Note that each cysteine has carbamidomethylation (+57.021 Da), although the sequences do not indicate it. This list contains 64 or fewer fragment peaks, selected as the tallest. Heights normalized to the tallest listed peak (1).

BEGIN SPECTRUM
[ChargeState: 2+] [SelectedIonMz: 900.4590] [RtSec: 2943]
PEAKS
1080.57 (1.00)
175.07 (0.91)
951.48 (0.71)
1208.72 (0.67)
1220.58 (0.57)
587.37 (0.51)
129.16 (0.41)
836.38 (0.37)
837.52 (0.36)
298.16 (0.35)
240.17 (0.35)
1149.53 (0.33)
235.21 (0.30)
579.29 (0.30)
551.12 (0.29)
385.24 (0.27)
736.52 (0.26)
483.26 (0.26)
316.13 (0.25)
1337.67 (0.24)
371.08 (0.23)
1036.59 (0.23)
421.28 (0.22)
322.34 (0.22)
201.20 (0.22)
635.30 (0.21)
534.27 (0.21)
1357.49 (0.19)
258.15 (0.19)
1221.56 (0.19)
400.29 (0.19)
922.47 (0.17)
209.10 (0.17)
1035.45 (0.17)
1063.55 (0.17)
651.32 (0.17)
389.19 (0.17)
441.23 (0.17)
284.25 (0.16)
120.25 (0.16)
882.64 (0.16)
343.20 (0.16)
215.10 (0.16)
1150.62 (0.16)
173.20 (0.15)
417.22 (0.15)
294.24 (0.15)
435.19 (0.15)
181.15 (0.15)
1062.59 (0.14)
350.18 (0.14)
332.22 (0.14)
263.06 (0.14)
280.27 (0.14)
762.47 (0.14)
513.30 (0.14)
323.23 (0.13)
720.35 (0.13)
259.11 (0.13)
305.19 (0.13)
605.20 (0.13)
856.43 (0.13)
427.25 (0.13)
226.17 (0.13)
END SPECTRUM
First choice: LSDFEKENTTTIVFR (high, 99%)
Calculated monoisotopic mass: 1798.9101 Da
Precursor mass error: -3.7 ppm
Share of listed intensity explained: 44%
Bond coverage: 13 of 14
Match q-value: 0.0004
Protein match: Kinetochore-associated protein 1 (KNTC1, P50748)
Protein positions: 708-722
Specificity: one end was not made by the enzyme
Order not fixed by the main ion series: L1-S2
Fragment assignments:
* 1080.57 = y9
* 175.07 = y1
* 951.48 = y8
* 1208.72 = y10
* 837.52 = y7
* 298.16 = b3-H2O
* 736.52 = y6
* 316.13 = b3
* 1337.67 = y11
* 421.28 = y3
* 322.34 = y2
* 201.20 = b2
* 635.30 = y5
* 534.27 = y4
* 1063.55 = y9-NH3
* 120.25 = imm(F)
* 173.20 = a2
* 435.19 = a4
* 1062.59 = y9-H2O
* 720.35 = b6
* 305.19 = y2-NH3
* 605.20 = y10++

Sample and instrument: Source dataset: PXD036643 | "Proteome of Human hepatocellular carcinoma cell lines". The sample under study is from Homo sapiens. Enzymatic digestion was performed using trypsin. Spectra were acquired by HCD fragmentation; the instrument was Q Exactive HF. Fragment m/z values are accurate only to about 0.5.